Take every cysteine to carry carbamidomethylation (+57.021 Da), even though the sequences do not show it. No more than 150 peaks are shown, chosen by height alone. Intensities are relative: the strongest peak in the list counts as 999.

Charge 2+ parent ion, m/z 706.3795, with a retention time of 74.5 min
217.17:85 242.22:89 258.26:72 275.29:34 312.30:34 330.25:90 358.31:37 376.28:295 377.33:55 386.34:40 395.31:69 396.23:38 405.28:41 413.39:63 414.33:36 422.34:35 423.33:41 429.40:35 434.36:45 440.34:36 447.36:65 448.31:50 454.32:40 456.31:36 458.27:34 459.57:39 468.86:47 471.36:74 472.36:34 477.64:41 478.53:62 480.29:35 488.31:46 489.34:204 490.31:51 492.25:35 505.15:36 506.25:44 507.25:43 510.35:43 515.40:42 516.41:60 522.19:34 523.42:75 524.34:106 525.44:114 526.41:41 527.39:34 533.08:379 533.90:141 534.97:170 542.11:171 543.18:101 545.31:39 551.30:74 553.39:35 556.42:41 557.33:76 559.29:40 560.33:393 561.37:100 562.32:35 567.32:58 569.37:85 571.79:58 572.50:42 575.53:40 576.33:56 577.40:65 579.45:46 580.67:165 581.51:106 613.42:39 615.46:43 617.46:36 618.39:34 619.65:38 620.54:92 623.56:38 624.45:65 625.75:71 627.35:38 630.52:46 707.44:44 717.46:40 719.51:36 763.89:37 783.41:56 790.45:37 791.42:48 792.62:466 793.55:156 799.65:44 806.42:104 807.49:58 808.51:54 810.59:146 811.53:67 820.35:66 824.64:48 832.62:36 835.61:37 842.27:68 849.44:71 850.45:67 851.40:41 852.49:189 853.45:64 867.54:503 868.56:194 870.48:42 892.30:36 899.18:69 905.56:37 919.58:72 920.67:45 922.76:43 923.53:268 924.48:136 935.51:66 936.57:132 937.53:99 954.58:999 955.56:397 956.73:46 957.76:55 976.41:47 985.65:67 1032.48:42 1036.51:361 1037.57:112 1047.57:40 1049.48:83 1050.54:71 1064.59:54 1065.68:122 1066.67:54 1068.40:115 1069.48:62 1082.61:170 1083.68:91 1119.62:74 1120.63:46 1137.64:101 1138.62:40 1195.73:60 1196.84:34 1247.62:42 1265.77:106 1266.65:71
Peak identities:
y2	275.29
y3	376.28
y4	489.34
y5	560.33
y7	810.59
y8	867.54
y9	954.58
y10	1082.61
y10^2+	542.11
y11	1195.73
b2	217.17
b3	330.25
b4	458.27
b5	545.31
b8	852.49
b9	923.53
b10	1036.51
b11	1137.64
b11^2+	569.37
b12	1265.77
y4-H2O	471.36
y9-H2O	936.57
y10-H2O	1064.59
y10-NH3	1065.68
y10-H2O^2+	533.08
b4-H2O	440.34
b9-H2O	905.56
b11-H2O	1119.62
y3 isotope	377.33
y4 isotope	490.31
y5 isotope	561.37
y7 isotope	811.53
b8 isotope	853.45
y8 isotope	868.56
b9 isotope	924.48
y9 isotope	955.56
b10 isotope	1037.57
y10-NH3 isotope	1066.67
y10 isotope	1083.68
b11 isotope	1138.62
y11 isotope	1196.84
b12 isotope	1266.65
Suggested sequence: SELQSGLHALTQK
Confidence: 99%
Modified residues: none
Elemental formula: C60H102N18O21
Calculated monoisotopic mass: 1410.7467 Da
Precursor mass error: -1.6 ppm
Intensity explained: 51%
Bonds covered: 10 of 12
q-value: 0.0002
Source protein: BolA family transcriptional regulator (B9G79_12175, A0A1Z3N9Z6)
Residues whose order the peaks leave open: S1-E2, L7-H8

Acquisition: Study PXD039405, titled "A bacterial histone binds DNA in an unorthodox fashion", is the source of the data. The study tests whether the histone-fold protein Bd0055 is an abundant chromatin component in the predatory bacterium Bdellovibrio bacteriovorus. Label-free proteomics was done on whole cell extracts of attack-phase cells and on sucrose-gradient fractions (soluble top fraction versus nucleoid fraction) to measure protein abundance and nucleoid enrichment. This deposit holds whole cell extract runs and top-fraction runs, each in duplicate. The sample: organism: Bdellovibrio bacteriovorus; material: cells; extract: sucrose gradient top fraction (soluble cytosolic proteins); method: LTQ Orbitrap Velos, CID, 120 min stepped gradient. Digestion was done with trypsin. Fragmentation method: CID. Fragment m/z values are accurate only to about 0.5.